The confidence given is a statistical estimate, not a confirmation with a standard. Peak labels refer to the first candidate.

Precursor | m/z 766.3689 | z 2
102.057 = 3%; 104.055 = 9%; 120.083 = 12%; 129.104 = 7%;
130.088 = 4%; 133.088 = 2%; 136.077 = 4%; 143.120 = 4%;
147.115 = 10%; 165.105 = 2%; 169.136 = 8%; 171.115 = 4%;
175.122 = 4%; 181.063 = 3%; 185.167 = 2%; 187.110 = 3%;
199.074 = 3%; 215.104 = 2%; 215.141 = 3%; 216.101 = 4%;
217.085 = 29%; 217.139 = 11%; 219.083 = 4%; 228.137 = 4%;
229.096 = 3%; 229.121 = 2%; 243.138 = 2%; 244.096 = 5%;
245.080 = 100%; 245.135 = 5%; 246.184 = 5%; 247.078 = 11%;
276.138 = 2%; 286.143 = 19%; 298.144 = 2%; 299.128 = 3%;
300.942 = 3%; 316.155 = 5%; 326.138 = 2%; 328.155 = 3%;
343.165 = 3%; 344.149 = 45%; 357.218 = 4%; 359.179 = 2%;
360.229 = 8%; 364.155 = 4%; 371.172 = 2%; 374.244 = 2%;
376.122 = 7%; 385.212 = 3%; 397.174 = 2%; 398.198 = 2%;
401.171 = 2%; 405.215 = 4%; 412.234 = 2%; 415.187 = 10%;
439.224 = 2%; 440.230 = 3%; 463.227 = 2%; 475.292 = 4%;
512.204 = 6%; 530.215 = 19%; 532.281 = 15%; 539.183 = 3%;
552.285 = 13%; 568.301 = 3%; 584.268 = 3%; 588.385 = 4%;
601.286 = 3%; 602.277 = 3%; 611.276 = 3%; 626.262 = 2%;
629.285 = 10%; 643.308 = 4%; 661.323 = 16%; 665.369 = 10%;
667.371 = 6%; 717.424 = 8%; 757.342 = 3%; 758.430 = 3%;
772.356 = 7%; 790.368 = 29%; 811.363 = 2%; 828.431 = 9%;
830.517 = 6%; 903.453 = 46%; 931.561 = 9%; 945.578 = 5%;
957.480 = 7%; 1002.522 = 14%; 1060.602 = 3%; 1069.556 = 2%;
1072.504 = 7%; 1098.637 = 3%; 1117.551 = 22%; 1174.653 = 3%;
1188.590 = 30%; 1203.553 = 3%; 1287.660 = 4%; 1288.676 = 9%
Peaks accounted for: y1 +K = 147.115 | y2 +V = 246.184 | y3 +N = 360.229 | y5 +GD = 532.281 | y6 +E = 661.323 | y7 +E = 790.368 | y8 +I = 903.453 | y9 +V = 1002.522 | y10 +D = 1117.551 | y11 +A = 1188.590 | y12 +V = 1287.660 | b2 +N(+0.98)E = 245.080 | b3 +V = 344.149 | b4 +A = 415.187 | b5 +D = 530.215 | b6 +V = 629.285 | y1-H2O = 129.104 | y1-NH3 = 130.088 | y6-H2O = 643.308 | y7-H2O = 772.356 | b3-H2O = 326.138 | b4-H2O = 397.174 | b5-H2O = 512.204 | b6-H2O = 611.276 | a2 = 217.085 | a3 = 316.155 | a6 = 601.286 | int VA-CO = 143.120 | int VA = 171.115 | int DV-CO = 187.110 | int DV = 215.104 | int IE-CO = 215.141 | int EV = 229.121 | int IE = 243.138 | int VAD = 286.143 | int VADV = 385.212 | imm. E = 102.057
Interpretation: N(+0.98)EVADVIEEGDNVK
Match probability: 99%
Mods: deamidation on N1 | Elemental formula: C63H102N16O28 | Explained intensity: 64% | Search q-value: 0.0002 | Source protein: Large ribosomal subunit protein bL17 (rplQ, A0AB35FZM9) | Location: 68-81 | Taxon: Leuconostoc gelidum | Measured neutral mass: 1530.723 Da | Order not shown by the fragments: N1-E2, G10-D11

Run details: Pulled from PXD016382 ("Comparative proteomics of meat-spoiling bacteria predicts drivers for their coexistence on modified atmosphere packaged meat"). Experimental condition: material: bacterial cells; medium: meat simulation medium; time: exponential growth phase. Protease: trypsin. Instrument: Q Exactive HF-X (fragmentation by HCD).